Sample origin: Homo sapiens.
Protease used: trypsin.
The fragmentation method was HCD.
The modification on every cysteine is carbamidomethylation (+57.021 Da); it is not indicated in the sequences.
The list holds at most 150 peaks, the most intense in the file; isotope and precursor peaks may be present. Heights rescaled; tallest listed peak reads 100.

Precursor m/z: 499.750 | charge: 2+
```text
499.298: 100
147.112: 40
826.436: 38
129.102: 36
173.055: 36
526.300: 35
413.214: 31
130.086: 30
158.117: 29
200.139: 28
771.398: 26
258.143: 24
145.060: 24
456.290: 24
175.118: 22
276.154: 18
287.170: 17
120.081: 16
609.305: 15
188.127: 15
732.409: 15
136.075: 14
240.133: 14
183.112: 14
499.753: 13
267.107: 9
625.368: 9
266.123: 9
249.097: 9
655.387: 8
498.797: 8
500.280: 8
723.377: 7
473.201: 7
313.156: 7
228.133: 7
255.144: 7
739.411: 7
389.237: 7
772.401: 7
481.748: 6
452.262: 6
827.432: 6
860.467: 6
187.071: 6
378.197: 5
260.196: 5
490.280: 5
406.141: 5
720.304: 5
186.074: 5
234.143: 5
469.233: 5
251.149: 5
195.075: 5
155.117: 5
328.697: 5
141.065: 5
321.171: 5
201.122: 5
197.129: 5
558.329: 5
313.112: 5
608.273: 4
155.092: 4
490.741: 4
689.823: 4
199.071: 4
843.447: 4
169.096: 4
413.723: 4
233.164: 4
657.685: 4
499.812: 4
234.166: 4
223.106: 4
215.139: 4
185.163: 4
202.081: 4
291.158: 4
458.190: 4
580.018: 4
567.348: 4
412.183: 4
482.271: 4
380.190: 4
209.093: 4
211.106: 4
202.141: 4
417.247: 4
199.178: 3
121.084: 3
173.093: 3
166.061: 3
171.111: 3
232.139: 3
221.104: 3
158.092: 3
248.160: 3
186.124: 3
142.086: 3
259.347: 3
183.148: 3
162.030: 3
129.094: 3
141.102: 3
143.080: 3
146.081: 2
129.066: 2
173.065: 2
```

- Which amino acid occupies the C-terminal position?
  Lysine, written K.

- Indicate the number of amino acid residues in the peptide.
  The peptide has 8 residues.

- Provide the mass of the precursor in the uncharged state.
  997.485 Da, calculated as (m/z − 1.00728) × 2.

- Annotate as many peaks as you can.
  y1 +K = 147.112, y2 +E = 276.154, y3 +H = 413.214, y4 +L = 526.300, y5 +V = 625.368, y6 +N = 739.411, y7 +S = 826.436, y7(2+) = 413.723, b1 +[Carbamyl]-E = 173.055, b4 +SNV = 473.201, y1-H2O = 129.102, y1-NH3 = 130.086, y2-H2O = 258.143, y4-NH3(2+) = 255.144, a1 = 145.060, precursor-H2O(2+) = 490.741, int LHE = 380.190, y7 M+1 = 827.432

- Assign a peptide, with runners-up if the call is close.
  [Carbamyl]-ESNVLHEK
Assignment confidence: confident